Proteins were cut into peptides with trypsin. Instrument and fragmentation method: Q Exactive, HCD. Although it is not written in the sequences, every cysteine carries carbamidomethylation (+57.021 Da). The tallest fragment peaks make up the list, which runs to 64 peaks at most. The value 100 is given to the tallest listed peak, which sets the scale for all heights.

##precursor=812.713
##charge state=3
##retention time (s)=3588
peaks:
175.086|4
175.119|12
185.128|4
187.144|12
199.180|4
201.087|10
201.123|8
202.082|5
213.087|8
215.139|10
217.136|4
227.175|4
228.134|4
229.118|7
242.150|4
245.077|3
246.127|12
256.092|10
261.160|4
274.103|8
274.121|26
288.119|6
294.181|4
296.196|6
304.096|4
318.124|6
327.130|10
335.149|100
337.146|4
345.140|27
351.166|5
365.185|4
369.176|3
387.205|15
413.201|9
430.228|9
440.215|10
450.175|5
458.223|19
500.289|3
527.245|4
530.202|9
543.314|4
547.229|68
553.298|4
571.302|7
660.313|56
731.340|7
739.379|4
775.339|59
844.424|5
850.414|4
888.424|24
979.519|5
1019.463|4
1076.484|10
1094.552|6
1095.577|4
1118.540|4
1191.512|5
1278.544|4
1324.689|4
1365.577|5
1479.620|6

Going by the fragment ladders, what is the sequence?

Taking the precursor at m/z 812.713 with its charge of 3+, we get a neutral mass of 2435.117 Da.

y ladder as read from the C-terminus, with water plus a proton (19.018) as the base:
y1 175.119: +156.101 = R
y2 335.149: +160.030 = C(+57.02)
y3 450.175: +115.026 = D
y4 547.229: +97.054 = P
y5 660.313: +113.084 = L/I
y6 775.339: +115.026 = D
y7 888.424: +113.085 = L/I
y8 1019.463: +131.039 = M
y9 1076.484: +57.021 = G
y10 1191.512: +115.028 = D
y11 1278.544: +87.032 = S
y12 1365.577: +87.033 = S
y13 1479.620: +114.043 = N
End of the y ladder to MH+: 956.50 = a gap of unknown composition

Take a proton (1.007) as the start and read the b series from the N-terminus:
b? 274.103: +273.096 = a gap that may be C(+57.02) + L/I, or S + W (this step gives no order)
b? 345.140: +71.037 = A
b? 458.223: +113.083 = L/I
b? 571.302: +113.079 = L/I
b? 731.340: +160.038 = C(+57.02)
b? 844.424: +113.084 = L/I

Between the cleavages of b 844.424 and y 1479.620, by the precursor mass: 113.09 = L/I

That gives [gap 273.096]ALLCLLNSSDGMLDLPDCR; these steps do not settle the rest. Each L may be isoleucine.

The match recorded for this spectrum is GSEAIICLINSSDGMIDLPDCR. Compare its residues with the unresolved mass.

The gap of 273.096 is GSE, calculated 273.096.
Calculated mass 2435.113 Da; observed 2435.117 Da.

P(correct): 99%
Peak annotations: 175.119 y1, 185.128 internal AI, 199.180 internal II-CO, 201.087 internal EA, 201.123 internal ID-CO, 202.082 internal NS, 213.087 internal PD, 227.175 internal II, 228.134 internal IN, 229.118 internal ID, 256.092 b3-H2O, 274.103 b3, 274.121 y4++, 288.119 internal SEA, 304.096 internal DGM, 318.124 y2-NH3, 327.130 b4-H2O, 335.149 y2, 345.140 b4, 387.205 internal IIC, 430.228 a5, 440.215 b5-H2O, 450.175 y3, 458.223 b5, 500.289 internal IICL, 530.202 y4-NH3, 543.314 a6, 547.229 y4, 553.298 b6-H2O, 571.302 b6, 660.313 y5, 731.340 b7, 775.339 y6, 844.424 b8, 888.424 y7, 1019.463 y8, 1076.484 y9, 1191.512 y10, 1278.544 y11, 1365.577 y12, 1479.620 y13